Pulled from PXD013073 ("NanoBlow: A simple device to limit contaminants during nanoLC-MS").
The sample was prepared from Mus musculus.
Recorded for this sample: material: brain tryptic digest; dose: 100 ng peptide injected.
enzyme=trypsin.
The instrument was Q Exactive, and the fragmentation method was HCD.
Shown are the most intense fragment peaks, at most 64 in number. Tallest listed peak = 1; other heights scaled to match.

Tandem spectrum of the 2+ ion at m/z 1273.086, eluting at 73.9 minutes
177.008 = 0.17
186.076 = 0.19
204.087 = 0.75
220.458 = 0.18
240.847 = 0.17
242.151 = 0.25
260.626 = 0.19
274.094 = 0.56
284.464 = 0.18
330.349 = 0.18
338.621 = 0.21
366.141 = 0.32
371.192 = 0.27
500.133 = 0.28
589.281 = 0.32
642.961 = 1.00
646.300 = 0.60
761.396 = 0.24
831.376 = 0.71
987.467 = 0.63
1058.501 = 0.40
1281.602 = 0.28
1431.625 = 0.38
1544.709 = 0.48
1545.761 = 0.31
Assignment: LQEALDAEMLEDEAGVGGAGPGGAC(cam)K
Confidence in the match: good
Modified residues: carbamidomethylation on C25; Chemical formula: C104H169N29O41S2; Calculated mass: 2544.1472 Da; Matched intensity: 44%; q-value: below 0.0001; Order not shown by the fragments: L1-Q2, A4-M9, E11-E13, G15-V16, G17-A19, P21-K26
Marked peaks: b2 (242.151); b3 (371.192); y6 (589.281); y7 (646.300); y10 (831.376); y12 (987.467); y13 (1058.501); y16 (1431.625); y17 (1544.709)